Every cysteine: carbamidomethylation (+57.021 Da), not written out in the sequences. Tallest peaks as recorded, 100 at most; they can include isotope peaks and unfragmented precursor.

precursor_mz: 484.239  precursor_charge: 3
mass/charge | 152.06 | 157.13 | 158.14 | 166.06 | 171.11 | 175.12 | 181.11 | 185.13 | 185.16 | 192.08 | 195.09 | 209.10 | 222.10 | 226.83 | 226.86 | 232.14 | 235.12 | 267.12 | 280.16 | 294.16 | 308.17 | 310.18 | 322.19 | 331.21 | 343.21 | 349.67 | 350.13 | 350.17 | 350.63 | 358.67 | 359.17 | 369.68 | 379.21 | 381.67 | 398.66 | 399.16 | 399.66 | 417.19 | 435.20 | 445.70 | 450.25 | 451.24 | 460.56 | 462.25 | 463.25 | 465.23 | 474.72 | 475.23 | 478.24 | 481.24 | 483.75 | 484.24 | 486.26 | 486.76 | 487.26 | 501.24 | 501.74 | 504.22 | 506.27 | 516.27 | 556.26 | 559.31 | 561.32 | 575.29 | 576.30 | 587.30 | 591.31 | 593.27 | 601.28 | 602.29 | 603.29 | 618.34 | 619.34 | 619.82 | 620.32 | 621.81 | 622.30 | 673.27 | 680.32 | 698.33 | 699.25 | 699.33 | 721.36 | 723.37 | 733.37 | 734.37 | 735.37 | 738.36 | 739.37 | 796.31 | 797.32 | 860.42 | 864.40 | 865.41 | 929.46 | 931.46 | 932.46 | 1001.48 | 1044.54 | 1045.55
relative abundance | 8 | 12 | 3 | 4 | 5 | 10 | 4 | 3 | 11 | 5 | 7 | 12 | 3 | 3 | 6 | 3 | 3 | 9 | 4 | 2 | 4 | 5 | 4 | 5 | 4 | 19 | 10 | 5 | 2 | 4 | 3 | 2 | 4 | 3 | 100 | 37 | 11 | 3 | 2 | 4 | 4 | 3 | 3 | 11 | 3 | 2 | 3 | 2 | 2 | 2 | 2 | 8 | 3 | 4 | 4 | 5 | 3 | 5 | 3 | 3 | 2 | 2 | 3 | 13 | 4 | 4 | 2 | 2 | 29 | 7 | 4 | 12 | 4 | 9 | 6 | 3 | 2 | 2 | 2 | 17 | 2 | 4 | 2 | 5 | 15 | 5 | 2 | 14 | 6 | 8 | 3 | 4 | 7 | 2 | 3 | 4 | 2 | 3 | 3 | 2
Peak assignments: 175.12: y1 | 232.14: y2 | 331.21: y3 | 462.25: y4 | 561.32: y5 | 618.34: y6 | 733.37: y7 | 864.40: y8 | 1001.48: y9 | 501.24: y9^2 | 621.81: y11^2 | 460.56: y12^3 | 209.10: b2 | 322.19: b3 | 450.25: b4 | 587.30: b5 | 294.16: b5^2 | 417.19: b7^2 | 445.70: b8^2 | 358.67: y7-NH3^2 | 556.26: y10-H2O^2 | 601.28: b11-H2O^2 | 181.11: a2 | 559.31: a5 | 478.24: precursor-H2O^3 | 484.24: precursor^3 | 379.21: int. HLQ | 516.27: int. HLQH | 359.17: y7-NH3^2 13C | 463.25: y4 13C | 501.74: y9^2 13C | 619.34: y6 13C | 734.37: y7 13C | 735.37: y7 13C2 | 865.41: y8 13C
Peptide call: AHLQHMDGVMVGR
Confidence in the match: 0.99
Mods: none
Calculated mass: 1449.6969 Da
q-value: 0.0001
Organism: Escherichia coli
Precursor neutral mass: 1449.695 Da
Residues the ladder does not order: none
Another precursor seems to contribute: VIGHLAHGNLEYK, 3+, precursor 484.26. Ions: 310.18: y2 | 723.37: y6 | 860.42: y7 | 931.46: y8 | 1044.54: y9

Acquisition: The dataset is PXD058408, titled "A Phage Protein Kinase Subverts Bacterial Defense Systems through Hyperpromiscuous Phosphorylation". Derived from Escherichia coli. Recorded for this sample: material: cells. Digestion protease: trypsin. Tandem mass spectra were obtained by HCD.